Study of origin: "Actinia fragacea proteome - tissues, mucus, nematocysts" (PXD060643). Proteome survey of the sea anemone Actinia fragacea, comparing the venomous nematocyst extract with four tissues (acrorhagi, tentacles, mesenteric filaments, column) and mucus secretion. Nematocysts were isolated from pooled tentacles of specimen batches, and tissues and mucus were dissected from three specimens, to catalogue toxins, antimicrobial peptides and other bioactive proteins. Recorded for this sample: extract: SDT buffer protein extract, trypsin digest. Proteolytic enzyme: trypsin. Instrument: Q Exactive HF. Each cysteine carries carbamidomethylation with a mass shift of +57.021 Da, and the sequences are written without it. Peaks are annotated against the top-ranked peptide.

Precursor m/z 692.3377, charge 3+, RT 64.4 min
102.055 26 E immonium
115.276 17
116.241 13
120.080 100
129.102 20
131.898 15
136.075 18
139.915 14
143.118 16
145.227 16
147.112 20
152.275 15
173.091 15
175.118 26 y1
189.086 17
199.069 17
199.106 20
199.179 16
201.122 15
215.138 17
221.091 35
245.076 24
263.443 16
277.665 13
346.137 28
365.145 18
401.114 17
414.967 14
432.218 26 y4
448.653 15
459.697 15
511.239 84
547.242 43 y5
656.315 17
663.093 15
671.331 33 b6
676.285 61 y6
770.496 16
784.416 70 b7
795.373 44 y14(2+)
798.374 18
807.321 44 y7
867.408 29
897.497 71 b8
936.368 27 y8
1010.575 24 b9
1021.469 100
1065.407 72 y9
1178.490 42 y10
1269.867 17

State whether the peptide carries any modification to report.
Nope.

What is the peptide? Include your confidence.
KIEDANLLIEEMEDEAGR (confident)

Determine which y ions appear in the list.
y1, y4, y5, y6, y7, y8, y9, y10 and y14.